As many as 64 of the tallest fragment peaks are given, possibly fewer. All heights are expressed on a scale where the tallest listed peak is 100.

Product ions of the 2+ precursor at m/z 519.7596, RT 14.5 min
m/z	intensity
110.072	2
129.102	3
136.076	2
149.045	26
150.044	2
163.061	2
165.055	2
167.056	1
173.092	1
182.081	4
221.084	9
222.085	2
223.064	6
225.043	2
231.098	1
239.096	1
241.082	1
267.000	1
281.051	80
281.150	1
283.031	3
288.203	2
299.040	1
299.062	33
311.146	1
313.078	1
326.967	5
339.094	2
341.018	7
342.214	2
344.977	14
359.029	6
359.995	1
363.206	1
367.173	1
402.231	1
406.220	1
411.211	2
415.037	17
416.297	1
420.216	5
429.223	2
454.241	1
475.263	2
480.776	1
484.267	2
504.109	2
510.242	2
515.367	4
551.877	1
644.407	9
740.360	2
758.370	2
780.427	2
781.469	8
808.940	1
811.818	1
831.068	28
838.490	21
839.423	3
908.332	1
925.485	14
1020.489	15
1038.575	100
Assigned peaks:
- 136.076: imm. Y
- 182.081: y1
- 231.098: a2
- 241.082: b2-H2O
- 281.150: y2
- 420.216: b8-H2O²⁺
- 429.223: b8²⁺
- 740.360: b7-H2O
- 758.370: b7
- 780.427: y7
- 839.423: b8-H2O
Proposed peptide: EENGKTVVY
Reliability: 45%
Lower-ranked matches: EEEKGGKVY [15%]
Precursor neutral mass: 1037.505 Da
Further peaks fit a co-eluting peptide: AEGHEVKRL (2+), giving y2 288.203, y3 416.297, y4 515.367, y5 644.407, y6 781.469, y7 838.490

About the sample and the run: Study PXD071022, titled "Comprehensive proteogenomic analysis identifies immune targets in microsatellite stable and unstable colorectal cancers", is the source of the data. Sample: Homo sapiens. Sample details: material: primary tumor tissue (sigmoid colon); clinical group: colon adenocarcinoma; extract: HLA class I peptides (W6/32 immunoprecipitation). The peptides went into the measurement without being digested by a protease. Acquisition was done on Orbitrap Ascend.